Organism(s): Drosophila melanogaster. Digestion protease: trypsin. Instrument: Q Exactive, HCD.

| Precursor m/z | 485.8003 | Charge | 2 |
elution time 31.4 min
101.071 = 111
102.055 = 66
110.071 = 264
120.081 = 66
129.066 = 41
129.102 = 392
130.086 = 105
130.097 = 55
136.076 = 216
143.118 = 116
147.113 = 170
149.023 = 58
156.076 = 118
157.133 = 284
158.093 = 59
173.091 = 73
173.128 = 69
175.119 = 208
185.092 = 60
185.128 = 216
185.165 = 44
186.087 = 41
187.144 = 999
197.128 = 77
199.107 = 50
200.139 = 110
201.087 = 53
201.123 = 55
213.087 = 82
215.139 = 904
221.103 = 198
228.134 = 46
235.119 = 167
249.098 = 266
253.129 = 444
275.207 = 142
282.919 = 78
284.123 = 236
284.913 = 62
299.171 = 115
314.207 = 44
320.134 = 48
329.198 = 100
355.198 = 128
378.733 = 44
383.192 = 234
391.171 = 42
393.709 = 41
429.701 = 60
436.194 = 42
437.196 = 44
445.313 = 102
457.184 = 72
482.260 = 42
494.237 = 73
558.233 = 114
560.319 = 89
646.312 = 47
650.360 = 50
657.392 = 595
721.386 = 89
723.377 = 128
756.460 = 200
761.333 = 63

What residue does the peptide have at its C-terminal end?
Lysine (K)

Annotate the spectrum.
147.113 y1 +K; 275.207 y2 +K; 445.313 y4 +AV; 657.392 y6 +PD; 329.198 y6(2+); 756.460 y7 +V; 378.733 y7(2+); 215.139 b2 +TL; 314.207 b3 +V; 129.102 y1-H2O; 130.086 y1-NH3; 197.128 b2-H2O; 187.144 a2; 284.123 internal PDA; 383.192 internal VPDA

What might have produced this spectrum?
TLVPDAVKK (99%)

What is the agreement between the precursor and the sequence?
By calculation the m/z is 485.8002, which means an error of +0.2 ppm.